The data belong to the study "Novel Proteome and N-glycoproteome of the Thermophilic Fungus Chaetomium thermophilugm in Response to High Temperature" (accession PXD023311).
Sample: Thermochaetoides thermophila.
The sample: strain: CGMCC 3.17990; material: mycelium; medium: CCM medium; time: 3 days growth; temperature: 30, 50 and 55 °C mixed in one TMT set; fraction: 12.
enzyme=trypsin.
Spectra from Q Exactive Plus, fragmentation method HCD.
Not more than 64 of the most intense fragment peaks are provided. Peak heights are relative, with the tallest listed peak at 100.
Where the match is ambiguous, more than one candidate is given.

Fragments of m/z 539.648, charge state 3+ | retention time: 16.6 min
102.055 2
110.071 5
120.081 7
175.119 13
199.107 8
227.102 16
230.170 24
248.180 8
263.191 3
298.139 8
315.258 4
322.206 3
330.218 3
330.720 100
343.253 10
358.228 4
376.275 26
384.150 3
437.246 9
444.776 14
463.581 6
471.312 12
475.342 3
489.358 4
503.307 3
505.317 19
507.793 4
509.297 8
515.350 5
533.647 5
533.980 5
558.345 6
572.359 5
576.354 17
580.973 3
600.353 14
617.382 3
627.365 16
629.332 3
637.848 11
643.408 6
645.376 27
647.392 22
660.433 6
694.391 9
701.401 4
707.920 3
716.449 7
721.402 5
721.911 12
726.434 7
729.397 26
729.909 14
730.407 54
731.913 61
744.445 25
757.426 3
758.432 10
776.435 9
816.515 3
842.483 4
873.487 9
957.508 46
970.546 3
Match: (tmt)-LQEELDGAK(tmt)R
Confidence in the match: probable
Molecular formula: C64[13C]8H123N17[15N]2O22
Intensity explained: 44%
Bond coverage: 7 of 9
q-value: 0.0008
Protein: V-SNARE coiled-coil homology domain-containing protein (CTHT_0014800, G0S1U0)
Organism: Chaetomium thermophilum
Neutral mass: 1615.922 Da
Peak annotations:
m/z 102.06: Imm-E
m/z 175.12: y1
m/z 230.17: tag ion
m/z 315.26: a1
m/z 322.21: y4-NH3++
m/z 330.72: y4++
m/z 343.25: b1
m/z 444.78: y6++
m/z 471.31: b2
m/z 509.30: y7++
m/z 515.35: y2-NH3
m/z 533.65: precursor-H2O+++
m/z 533.98: precursor-H2O+++ iso1
m/z 572.36: a3
m/z 600.35: b3
m/z 629.33: y9-NH3++
m/z 637.85: y9++
m/z 643.41: y4-NH3
m/z 660.43: y4
m/z 701.40: a4
m/z 721.91: b9++
m/z 729.40: b4
m/z 758.43: y5-NH3
m/z 842.48: b5
m/z 957.51: b6
Probably co-isolated: (tmt)-QLSSVPEAAEK(tmt), 3+, precursor 539.65. Ions: y1 376.28, y2 505.32, b3 558.35, y3 576.35, b4 645.38, y4 647.39, b5 744.45, y5 776.44, y6 873.49